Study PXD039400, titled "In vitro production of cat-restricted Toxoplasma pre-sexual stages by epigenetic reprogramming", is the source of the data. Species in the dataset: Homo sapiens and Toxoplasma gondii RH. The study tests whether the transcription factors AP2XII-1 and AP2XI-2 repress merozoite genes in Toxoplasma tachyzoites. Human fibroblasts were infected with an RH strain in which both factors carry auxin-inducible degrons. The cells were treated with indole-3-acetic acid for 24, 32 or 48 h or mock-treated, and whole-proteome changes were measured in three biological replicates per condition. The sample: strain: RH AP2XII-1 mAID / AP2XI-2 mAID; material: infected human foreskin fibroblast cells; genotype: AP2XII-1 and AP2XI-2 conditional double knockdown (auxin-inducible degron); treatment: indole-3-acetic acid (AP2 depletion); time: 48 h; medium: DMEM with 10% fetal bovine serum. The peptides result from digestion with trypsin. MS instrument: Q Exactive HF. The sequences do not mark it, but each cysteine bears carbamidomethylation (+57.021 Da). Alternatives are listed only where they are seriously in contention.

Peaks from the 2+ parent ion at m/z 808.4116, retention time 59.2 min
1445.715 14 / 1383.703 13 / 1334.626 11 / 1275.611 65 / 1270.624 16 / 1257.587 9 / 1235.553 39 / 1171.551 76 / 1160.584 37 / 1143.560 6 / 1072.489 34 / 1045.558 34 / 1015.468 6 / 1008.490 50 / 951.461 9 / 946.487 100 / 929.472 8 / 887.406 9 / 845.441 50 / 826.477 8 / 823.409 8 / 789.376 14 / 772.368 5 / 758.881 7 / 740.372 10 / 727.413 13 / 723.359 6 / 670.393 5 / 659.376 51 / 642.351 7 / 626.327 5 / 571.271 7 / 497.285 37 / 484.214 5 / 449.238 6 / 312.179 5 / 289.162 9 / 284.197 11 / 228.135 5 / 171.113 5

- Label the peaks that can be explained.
  171.113 is b2; 228.135 is b3; 312.179 is y2; 449.238 is y3; 571.271 is b6; 642.351 is y5-NH3; 659.376 is y5; 723.359 is y13++; 758.881 is y14++; 845.441 is y7; 946.487 is y8; 1045.558 is y9; 1143.560 is y10-NH3; 1160.584 is y10; 1275.611 is y11; 1445.715 is y13

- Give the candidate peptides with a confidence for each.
  VAGLDDVTGEPLHHR
Confidence: 99%
Next best: none in contention
Probable second peptide in the scan: VALVYGQM[Oxidation]NEPPGAR [z=2] - 284.197 is b3; 497.285 is y5; 626.327 is y6; 740.372 is y7; 887.406 is y8; 1015.468 is y9; 1072.489 is y10; 1235.553 is y11; 1334.626 is y12